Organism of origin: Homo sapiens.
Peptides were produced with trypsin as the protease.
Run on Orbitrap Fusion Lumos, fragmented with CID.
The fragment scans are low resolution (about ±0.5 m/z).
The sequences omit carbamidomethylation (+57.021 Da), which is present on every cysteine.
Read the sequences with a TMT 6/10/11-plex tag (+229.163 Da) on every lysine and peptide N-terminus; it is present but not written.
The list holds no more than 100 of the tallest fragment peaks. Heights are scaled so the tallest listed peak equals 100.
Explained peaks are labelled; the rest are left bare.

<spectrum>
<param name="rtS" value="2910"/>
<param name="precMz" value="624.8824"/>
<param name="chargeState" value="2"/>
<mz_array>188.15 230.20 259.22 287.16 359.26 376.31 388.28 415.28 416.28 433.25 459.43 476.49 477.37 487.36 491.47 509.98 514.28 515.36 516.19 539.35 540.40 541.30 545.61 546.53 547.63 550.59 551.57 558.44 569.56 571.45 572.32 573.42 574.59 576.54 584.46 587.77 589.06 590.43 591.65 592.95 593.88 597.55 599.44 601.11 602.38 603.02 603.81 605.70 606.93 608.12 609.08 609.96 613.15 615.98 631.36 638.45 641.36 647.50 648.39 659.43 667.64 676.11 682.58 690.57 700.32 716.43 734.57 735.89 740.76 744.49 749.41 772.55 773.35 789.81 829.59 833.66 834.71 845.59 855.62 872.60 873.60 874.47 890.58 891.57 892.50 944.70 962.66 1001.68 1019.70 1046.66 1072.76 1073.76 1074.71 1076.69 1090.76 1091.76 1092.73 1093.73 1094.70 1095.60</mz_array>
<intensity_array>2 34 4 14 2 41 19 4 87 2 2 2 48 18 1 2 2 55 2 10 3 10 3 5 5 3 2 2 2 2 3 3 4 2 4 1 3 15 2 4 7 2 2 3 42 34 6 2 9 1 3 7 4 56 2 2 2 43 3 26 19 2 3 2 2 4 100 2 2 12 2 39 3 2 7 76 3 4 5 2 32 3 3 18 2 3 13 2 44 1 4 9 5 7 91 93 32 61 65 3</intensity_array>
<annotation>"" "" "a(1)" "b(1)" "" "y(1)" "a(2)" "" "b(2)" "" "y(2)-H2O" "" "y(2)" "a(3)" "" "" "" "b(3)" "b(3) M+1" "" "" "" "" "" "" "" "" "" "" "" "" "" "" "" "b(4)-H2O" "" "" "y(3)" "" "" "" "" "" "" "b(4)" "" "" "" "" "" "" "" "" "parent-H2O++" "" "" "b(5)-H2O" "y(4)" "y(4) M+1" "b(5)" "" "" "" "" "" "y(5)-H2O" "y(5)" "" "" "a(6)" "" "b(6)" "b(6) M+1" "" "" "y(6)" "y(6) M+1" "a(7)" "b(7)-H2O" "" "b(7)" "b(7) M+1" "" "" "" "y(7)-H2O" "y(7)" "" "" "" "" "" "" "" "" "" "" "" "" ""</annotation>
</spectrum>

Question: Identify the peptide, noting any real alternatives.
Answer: GEVSGLTK (confident, 99%)

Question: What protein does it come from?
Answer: Threonylcarbamoyladenosine tRNA methylthiotransferase (CDKAL1, Q5VV42), residues 509 to 516.

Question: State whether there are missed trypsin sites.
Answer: No.

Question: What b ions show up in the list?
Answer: b1, b2, b3, b4, b5, b6 and b7.

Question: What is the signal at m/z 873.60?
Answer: Peak at m/z 873.60, assigned b(7): the first 7 residues (GEVSGLT), charge 1+.